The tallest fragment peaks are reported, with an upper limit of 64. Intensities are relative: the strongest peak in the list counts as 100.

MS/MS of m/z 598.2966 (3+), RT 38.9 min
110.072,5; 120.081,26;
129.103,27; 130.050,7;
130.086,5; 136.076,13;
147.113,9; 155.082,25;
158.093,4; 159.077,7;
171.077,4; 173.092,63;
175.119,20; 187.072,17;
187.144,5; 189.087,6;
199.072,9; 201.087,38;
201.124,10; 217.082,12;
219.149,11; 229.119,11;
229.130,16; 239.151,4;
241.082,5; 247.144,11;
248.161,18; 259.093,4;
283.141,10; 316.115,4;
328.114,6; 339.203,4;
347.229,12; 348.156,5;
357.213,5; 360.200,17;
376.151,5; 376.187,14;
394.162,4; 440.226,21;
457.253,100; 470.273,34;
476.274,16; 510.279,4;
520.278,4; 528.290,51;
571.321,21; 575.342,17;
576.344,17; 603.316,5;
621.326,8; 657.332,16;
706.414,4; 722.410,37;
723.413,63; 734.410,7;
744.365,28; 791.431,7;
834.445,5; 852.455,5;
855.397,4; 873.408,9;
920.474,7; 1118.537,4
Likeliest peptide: KVEYTLGEESEAPGQR, 99%
Modified residues: none; Elemental formula: C76H121N21O29; Mass error: +2.3 ppm; Explained intensity: 39%; Bonds covered: 12 of 15; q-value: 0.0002; From protein: Eukaryotic translation initiation factor 4 gamma 1 (Eif4g1, Q6NZJ6); Organism: Mus musculus; Neutral mass: 1791.868 Da
Assigned peaks: 175.119 -> y1, 360.200 -> y3, 457.253 -> y4, 229.130 -> y4^2, 528.290 -> y5, 657.332 -> y6, 744.365 -> y7, 873.408 -> y8, 357.213 -> b3, 520.278 -> b4, 621.326 -> b5, 734.410 -> b6, 791.431 -> b7, 920.474 -> b8, 158.093 -> y1-NH3, 440.226 -> y4-NH3, 855.397 -> y8-H2O, 339.203 -> b3-H2O, 603.316 -> b5-H2O, 1118.537 -> b10-H2O, 706.414 -> a6, 283.141 -> internal PGQ, 316.115 -> internal GEE, 376.151 -> internal EYT-H2O, 394.162 -> internal EYT, 136.076 -> imm. Y

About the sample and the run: The analysed material came from Mus musculus. The sample: strain: C57BL/6J; material: isolated lung alveolar type 2 cells; genotype: wild type (WT/CreERT). Proteolytic enzyme: trypsin. These are HCD spectra acquired on Q Exactive HF.